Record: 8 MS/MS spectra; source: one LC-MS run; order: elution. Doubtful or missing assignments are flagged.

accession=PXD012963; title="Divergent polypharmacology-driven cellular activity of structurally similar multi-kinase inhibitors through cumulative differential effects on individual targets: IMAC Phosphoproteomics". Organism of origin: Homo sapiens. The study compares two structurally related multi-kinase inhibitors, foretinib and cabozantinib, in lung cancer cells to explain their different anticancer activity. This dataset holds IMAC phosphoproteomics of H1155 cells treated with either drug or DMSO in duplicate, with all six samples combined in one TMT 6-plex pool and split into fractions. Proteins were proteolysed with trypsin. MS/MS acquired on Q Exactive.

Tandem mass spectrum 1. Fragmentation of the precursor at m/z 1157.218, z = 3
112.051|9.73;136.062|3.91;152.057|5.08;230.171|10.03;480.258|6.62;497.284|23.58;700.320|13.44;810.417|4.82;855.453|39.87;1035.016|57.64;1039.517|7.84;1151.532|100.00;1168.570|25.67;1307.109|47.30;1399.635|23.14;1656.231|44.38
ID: (+229.16)-QPREDGNEEDK(+229.16)ENQGDETQGQQPPQR selected as M+2
Confidence: weak
Lower-ranked matches: none close
Ion assignments: 230.171 -> whole tag | 480.258 -> y4-NH3 | 497.284 -> y4 | 700.320 -> b10++ | 810.417 -> y7 | 855.453 -> b5 | 1035.016 -> y16++ | 1039.517 -> y9 | 1151.532 -> y10-NH3 | 1168.570 -> y10 | 1307.109 -> y21++ | 1399.635 -> b10

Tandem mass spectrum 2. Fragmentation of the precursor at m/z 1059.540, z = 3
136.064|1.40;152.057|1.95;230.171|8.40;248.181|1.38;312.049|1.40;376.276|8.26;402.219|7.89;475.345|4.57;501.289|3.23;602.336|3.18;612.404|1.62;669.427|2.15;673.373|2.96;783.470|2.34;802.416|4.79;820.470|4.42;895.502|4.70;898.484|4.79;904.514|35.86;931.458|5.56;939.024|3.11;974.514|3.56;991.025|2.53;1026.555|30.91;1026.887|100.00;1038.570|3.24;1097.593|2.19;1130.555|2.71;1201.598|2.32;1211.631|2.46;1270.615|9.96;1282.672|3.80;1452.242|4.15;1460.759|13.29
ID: (+229.16)-GDVTAEEAAGAS(+79.97)PAK(+229.16)ANGQENGHVK(+229.16) selected as M+1
Confidence: very strong
Lower-ranked matches: none close
Calculated monoisotopic mass: 3174.5915 Da | Bond coverage: 18 of 24 | Protein's organism: Homo sapiens
Ion assignments: 230.171 -> whole tag | 376.276 -> y1 | 402.219 -> b2 | 475.345 -> y2 | 501.289 -> b3 | 602.336 -> b4 | 612.404 -> y3 | 669.427 -> y4 | 673.373 -> b5 | 783.470 -> y5 | 802.416 -> b6 | 820.470 -> y11++ | 895.502 -> y13-H2O++ | 898.484 -> b15-H3PO4++ | 904.514 -> y13++ | 931.458 -> b7 | 939.024 -> y14-H3PO4++ | 991.025 -> b17-H3PO4++ | 1026.555 -> p-H3PO4+++ | 1026.887 -> p-H3PO4+++ isotope | 1038.570 -> y17-H3PO4++ | 1097.593 -> y8 | 1130.555 -> b10 | 1201.598 -> b11 | 1211.631 -> y9 | 1270.615 -> b12-H3PO4 | 1282.672 -> y10

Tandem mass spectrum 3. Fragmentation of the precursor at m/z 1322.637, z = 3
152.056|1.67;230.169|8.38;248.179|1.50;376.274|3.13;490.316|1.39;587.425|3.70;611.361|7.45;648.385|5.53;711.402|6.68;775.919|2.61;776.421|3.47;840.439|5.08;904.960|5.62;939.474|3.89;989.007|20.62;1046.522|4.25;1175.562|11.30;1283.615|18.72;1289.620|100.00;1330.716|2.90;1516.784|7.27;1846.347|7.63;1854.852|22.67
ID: (+229.16)-K(+229.16)VEEEQEADEEDVS(+79.97)EEEAESK(+229.16)EGTNK(+229.16) selected as M+2
Confidence: strong
Lower-ranked matches: (+229.16)-K(+229.16)VEEEQEADEEDVSEEEAES(+79.97)K(+229.16)EGTNK(+229.16) selected as M+2 (very weak)
Calculated monoisotopic mass: 3962.8817 Da | Bond coverage: 11 of 25 | Protein's organism: Homo sapiens
Ion assignments (first sequence): 230.169 -> whole tag | 376.274 -> y1 | 490.316 -> y2 | 587.425 -> b1 | 611.361 -> y7++ | 648.385 -> y4 | 711.402 -> y9++ | 775.919 -> y10++ | 776.421 -> y10++ isotope | 840.439 -> y11++ | 904.960 -> y12++ | 939.474 -> y13-H3PO4++ | 989.007 -> y14-H3PO4++ | 1046.522 -> y15-H3PO4++ | 1175.562 -> y17-H3PO4++ | 1330.716 -> b7 | 1516.784 -> b9

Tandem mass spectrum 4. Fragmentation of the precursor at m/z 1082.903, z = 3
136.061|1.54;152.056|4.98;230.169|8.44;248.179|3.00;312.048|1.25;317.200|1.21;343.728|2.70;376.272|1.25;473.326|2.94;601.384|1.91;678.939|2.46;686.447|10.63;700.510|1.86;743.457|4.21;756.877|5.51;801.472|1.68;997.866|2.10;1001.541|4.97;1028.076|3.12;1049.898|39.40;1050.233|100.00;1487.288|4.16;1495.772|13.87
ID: (+229.16)-LK(+229.16)FS(+79.97)DDEEEEEVVK(+229.16)DGRPK(+229.16) selected as M+1
Confidence: strong
Lower-ranked matches: none close
Calculated monoisotopic mass: 3244.7040 Da | Bond coverage: 8 of 18 | Protein's organism: Homo sapiens
Ion assignments: 230.169 -> whole tag | 343.728 -> y4++ | 376.272 -> y1 | 473.326 -> y2 | 678.939 -> y8++ | 686.447 -> y4 | 700.510 -> b2 | 743.457 -> y9++ | 801.472 -> y5 | 1001.541 -> y13++

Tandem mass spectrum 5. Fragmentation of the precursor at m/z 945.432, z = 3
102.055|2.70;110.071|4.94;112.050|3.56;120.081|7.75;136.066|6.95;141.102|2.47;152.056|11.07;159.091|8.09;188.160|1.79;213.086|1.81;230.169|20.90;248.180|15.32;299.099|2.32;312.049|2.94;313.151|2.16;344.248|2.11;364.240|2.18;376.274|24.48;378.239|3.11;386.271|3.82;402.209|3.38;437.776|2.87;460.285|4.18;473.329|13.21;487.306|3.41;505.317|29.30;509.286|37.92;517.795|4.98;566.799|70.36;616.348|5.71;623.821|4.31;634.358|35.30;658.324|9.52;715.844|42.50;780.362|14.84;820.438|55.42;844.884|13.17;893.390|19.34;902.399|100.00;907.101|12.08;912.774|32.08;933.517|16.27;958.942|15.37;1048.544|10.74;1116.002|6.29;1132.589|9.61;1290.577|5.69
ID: (+229.16)-RIQQFDDGGS(+79.97)DEEDIWEEK(+229.16)
Confidence: very strong
Lower-ranked matches: none close
Calculated monoisotopic mass: 2833.2849 Da | Bond coverage: 11 of 18 | Protein's organism: Homo sapiens
Ion assignments: 102.055 -> immonium E | 120.081 -> immonium F | 159.091 -> immonium W | 230.169 -> whole tag | 376.274 -> y1 | 378.239 -> b4++ | 386.271 -> b1 | 402.209 -> y4-NH3++ | 487.306 -> y2-H2O | 505.317 -> y2 | 509.286 -> b6++ | 566.799 -> b7++ | 616.348 -> y3-H2O | 623.821 -> b9++ | 634.358 -> y3 | 715.844 -> b11-H3PO4++ | 780.362 -> b12-H3PO4++ | 820.438 -> y4 | 844.884 -> b13-H3PO4++ | 902.399 -> b14-H3PO4++ | 912.774 -> p-H3PO4+++ | 933.517 -> y5 | 958.942 -> b15-H3PO4++ | 1048.544 -> y6 | 1132.589 -> b7

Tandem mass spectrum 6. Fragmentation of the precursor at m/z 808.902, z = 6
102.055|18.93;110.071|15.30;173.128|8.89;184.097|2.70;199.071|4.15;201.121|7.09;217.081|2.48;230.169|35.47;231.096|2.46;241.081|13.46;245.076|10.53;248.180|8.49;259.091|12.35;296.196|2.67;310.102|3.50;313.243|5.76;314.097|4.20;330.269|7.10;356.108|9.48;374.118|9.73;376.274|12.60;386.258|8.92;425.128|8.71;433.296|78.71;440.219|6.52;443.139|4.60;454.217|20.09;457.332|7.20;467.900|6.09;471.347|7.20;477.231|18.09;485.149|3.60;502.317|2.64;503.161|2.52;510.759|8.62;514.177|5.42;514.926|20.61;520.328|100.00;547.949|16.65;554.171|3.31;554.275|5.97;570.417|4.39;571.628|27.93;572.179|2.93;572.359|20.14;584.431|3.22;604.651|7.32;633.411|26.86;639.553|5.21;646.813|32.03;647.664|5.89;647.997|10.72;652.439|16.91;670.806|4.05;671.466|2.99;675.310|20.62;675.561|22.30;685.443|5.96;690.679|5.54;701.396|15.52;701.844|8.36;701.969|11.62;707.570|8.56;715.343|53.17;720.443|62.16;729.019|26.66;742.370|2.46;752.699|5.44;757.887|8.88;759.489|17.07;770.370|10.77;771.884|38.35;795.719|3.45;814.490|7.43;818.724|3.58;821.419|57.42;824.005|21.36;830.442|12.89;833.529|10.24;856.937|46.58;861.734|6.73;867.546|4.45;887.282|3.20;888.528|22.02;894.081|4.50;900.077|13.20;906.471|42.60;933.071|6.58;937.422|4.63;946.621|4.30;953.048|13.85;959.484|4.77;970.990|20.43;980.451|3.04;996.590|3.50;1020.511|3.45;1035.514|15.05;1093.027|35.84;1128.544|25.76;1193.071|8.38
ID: (+229.16)-C(+57.02)GS(+79.97)GPVHISGQ(+0.98)HLVAVEEDAESEDEEEEDVK(+229.16)LLSISGK(+229.16) selected as M+1
Confidence: strong
Lower-ranked matches: none close
Calculated monoisotopic mass: 4846.3352 Da | Bond coverage: 12 of 37 | Protein's organism: Homo sapiens
Ion assignments: 102.055 -> immonium E | 110.071 -> immonium H | 173.128 -> internal-IS-CO | 199.071 -> internal-ES-H2O | 201.121 -> internal-IS | 217.081 -> internal-ES | 230.169 -> whole tag | 231.096 -> internal-EE-CO | 241.081 -> internal-EE-H2O | 245.076 -> internal-ED | 259.091 -> internal-EE | 356.108 -> internal-EED-H2O | 374.118 -> internal-EED | 376.274 -> y1 | 433.296 -> y2 | 457.332 -> internal-VK(+229.16) | 471.347 -> internal-K(+229.16)L | 502.317 -> y3-H2O | 503.161 -> internal-EDEE | 520.328 -> y3 | 570.417 -> internal-VK(+229.16)L | 572.359 -> internal-DVK(+229.16) | 584.431 -> internal-K(+229.16)LL | 633.411 -> y4 | 646.813 -> b11-H3PO4++ | 652.439 -> y8++ | 671.466 -> internal-K(+229.16)LLS | 685.443 -> internal-DVK(+229.16)L | 701.396 -> internal-EDVK(+229.16) | 701.969 -> y9++ | 715.343 -> b12-H3PO4++ | 720.443 -> y5 | 759.489 -> y10++ | 771.884 -> b13-H3PO4++ | 821.419 -> b14-H3PO4++ | 824.005 -> y11++ | 833.529 -> y6 | 856.937 -> b15-H3PO4++ | 888.528 -> y12++ | 906.471 -> b16-H3PO4++ | 953.048 -> y13++ | 970.990 -> b17-H3PO4++ | 1035.514 -> b18-H3PO4++ | 1093.027 -> b19-H3PO4++ | 1128.544 -> b20-H3PO4++ | 1193.071 -> b21-H3PO4++

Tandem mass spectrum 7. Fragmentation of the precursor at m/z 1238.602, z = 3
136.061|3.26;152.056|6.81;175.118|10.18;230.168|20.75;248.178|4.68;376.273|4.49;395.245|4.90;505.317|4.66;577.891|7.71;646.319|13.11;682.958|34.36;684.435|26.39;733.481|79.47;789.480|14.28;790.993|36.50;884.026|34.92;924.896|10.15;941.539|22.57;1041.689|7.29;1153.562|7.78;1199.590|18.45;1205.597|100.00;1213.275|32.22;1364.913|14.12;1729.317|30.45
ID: (+229.16)-SK(+229.16)DEEEDEES(+79.97)DDADDTPILK(+229.16)PVSLLR selected as M+1
Confidence: strong
Lower-ranked matches: none close
Calculated monoisotopic mass: 3711.8224 Da | Bond coverage: 11 of 25 | Protein's organism: Homo sapiens
Ion assignments: 175.118 -> y1 | 230.168 -> whole tag | 395.245 -> b3++ | 577.891 -> y8++ | 646.319 -> b7++ | 682.958 -> y10++ | 684.435 -> y6 | 733.481 -> y11++ | 789.480 -> b3 | 790.993 -> y12++ | 884.026 -> y14++ | 924.896 -> b12-H3PO4++ | 941.539 -> y15++ | 1041.689 -> y7 | 1364.913 -> y10

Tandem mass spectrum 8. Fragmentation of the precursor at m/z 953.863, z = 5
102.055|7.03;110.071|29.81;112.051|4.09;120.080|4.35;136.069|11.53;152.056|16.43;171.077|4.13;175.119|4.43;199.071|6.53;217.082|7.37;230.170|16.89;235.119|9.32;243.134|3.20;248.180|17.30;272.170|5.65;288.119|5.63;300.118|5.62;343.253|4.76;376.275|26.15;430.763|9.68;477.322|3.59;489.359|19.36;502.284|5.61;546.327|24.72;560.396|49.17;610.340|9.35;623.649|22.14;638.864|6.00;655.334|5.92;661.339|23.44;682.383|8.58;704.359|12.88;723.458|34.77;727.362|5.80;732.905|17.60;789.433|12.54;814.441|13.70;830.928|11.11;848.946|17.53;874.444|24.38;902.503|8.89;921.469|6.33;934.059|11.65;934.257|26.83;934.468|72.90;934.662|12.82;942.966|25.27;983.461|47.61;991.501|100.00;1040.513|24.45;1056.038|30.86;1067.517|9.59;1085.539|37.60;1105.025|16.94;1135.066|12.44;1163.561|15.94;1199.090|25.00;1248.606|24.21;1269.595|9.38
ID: (+229.16)-IFEK(+229.16)DQGSTYS(+79.97)GDLESEAVSTPHSWEEELNHYALK(+229.16) selected as M+1
Confidence: strong
Lower-ranked matches: (+229.16)-IFEK(+229.16)DQGSTY(+79.97)SGDLESEAVSTPHSWEEELNHYALK(+229.16) selected as M+1 (very weak)
Calculated monoisotopic mass: 4763.2889 Da | Bond coverage: 18 of 34 | Protein's organism: Homo sapiens
Ion assignments (first sequence): 102.055 -> immonium E | 110.071 -> immonium H | 120.080 -> immonium F | 199.071 -> internal-ES-H2O | 217.082 -> internal-ES | 230.170 -> whole tag | 235.119 -> internal-PH | 243.134 -> internal-LE | 288.119 -> internal-SEA | 343.253 -> b1 | 376.275 -> y1 | 430.763 -> y5++ | 489.359 -> y2 | 546.327 -> b5++ | 560.396 -> y3 | 638.864 -> b7++ | 661.339 -> y14+++ | 682.383 -> b8++ | 723.458 -> y4 | 732.905 -> b9++ | 814.441 -> b10++ | 830.928 -> y11++ | 848.946 -> b11-H3PO4++ | 874.444 -> y12++ | 934.059 -> p-H3PO4^5 | 934.257 -> p-H3PO4^5 isotope | 934.468 -> y13-NH3++ | 942.966 -> y13++ | 991.501 -> y14++ | 1056.038 -> b15-H3PO4++ | 1085.539 -> y16++ | 1105.025 -> b15++ | 1135.066 -> y17++